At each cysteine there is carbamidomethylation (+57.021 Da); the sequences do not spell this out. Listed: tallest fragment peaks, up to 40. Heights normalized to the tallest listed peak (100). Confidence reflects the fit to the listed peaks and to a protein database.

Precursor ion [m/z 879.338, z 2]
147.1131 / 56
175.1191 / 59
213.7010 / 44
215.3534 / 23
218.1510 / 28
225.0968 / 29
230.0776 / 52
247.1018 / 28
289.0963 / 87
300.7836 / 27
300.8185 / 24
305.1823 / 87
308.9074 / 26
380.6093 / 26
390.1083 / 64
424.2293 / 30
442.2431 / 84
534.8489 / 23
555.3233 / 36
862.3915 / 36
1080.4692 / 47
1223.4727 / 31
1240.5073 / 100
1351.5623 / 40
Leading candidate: DNCQCSDCYLHSAK
Conf.: secure
Calculated monoisotopic mass: 1756.6603 Da
Explained intensity: 71%
Backbone bonds with an ion: 9 of 13
Organism: Rattus norvegicus
Residues the ladder does not order: D1-N2, S6-Y9
Ions assigned:
147.1131: y1
218.1510: y2
305.1823: y3
442.2431: y4
555.3233: y5
1080.4692: y9
1240.5073: y10
230.0776: b2
390.1083: b3
424.2293: y4-H2O
1223.4727: y10-NH3
1351.5623: y11-NH3
225.0968: internal HS
289.0963: internal CQ

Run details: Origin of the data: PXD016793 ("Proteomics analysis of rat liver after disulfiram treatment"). The sample was sourced from Rattus norvegicus. Digestion enzyme: trypsin. Note that the data were acquired on Q Exactive with HCD fragmentation.